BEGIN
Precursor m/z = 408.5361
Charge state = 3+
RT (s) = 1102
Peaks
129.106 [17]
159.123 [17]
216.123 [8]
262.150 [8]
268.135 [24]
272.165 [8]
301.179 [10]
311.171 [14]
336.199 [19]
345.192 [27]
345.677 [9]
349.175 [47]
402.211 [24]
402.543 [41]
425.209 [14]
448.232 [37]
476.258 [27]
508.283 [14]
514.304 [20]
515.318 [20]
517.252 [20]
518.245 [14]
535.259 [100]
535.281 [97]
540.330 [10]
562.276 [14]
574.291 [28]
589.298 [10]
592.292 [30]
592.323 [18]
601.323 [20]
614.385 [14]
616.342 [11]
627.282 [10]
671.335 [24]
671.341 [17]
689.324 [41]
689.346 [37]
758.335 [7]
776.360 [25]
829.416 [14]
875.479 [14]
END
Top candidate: SGKFDPGSVSDK (confidence 0.99)
Mods: none; Chemical formula: C52H82N14O20; Matched intensity: 68%; Backbone bonds with an ion: 6 of 11; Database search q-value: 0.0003
Labelled peaks: 262.150 is y(2), 349.175 is y(3), 448.232 is y(4), 535.281 is y(5), 592.292 is y(6), 689.346 is y(7), 345.192 is y(7) 2+, 535.259 is b(5), 268.135 is b(5) 2+, 689.324 is b(7), 776.360 is b(8), 129.106 is y(1)-H2O, 574.291 is y(6)-H2O, 671.341 is y(7)-H2O, 402.211 is b(4)-H2O, 517.252 is b(5)-H2O, 518.245 is b(5)-NH3, 671.335 is b(7)-H2O, 758.335 is b(8)-H2O, 402.543 is parent-H2O 3+

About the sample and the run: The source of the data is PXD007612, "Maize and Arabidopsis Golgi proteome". The study covers Arabidopsis thaliana and Zea mays. Sucrose-gradient flotation centrifugation of membranes, optional free-flow electrophoresis fractionation, acetone precipitation, overnight trypsin digestion; nanoLC on C18 ChromXP trap and analytical columns (120 min) coupled to a TripleTOF 5600 plus. Protease: trypsin. Mass spectrometer: TripleTOF 5600.